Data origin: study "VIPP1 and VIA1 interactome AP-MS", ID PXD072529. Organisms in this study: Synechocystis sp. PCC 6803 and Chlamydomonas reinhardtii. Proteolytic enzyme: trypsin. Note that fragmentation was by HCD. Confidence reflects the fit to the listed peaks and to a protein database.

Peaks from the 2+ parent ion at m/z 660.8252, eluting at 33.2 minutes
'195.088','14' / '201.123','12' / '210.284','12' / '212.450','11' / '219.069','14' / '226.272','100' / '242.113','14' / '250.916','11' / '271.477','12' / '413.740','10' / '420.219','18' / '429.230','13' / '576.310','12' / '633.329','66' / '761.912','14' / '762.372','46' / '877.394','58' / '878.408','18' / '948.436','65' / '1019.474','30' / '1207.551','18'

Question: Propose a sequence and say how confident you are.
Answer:
1. LSTAADEGGVSTGR 0.99

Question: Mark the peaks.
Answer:
- 420.219: y4
- 576.310: y6
- 633.329: y7
- 762.372: y8
- 877.394: y9
- 948.436: y10
- 1019.474: y11
- 1207.551: y13
- 201.123: b2

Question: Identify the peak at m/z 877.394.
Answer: Ion y9 is the peak at m/z 877.394: the last 9 residues (DEGGVSTGR), charge 1+.